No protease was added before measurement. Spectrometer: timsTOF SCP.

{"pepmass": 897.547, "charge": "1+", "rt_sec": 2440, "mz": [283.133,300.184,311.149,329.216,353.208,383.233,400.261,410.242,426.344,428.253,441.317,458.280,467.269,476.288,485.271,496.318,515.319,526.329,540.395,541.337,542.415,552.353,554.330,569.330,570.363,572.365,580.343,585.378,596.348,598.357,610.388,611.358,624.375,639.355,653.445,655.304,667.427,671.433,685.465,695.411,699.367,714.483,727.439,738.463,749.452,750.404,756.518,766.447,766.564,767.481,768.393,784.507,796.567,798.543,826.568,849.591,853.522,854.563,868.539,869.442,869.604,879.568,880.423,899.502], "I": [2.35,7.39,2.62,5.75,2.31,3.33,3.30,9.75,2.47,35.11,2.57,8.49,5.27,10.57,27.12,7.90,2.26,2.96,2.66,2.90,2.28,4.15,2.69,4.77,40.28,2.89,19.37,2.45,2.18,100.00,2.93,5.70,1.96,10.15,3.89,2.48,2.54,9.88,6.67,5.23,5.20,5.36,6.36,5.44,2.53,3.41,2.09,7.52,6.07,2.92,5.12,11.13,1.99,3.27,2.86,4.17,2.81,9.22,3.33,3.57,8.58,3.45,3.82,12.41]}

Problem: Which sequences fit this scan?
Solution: GLKEGIPAL, confident

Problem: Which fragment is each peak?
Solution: y7 = 727.439, b4 = 428.253, b5 +G = 485.271, b6 +I = 598.357, b7 +P = 695.411, b8 +A = 766.447, b4-H2O = 410.242, b5-H2O = 467.269, b6-H2O = 580.343, a4 = 400.261, a6 = 570.363, a8 = 738.463

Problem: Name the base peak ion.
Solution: m/z 598.357: b6, the first 6 residues (GLKEGI), charge 1+.

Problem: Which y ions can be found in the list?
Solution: y7.

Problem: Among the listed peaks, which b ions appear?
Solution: b4, b5, b6, b7 and b8.

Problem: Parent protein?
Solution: Elongation factor 2 (EEF2, P13639), residues 843 to 851.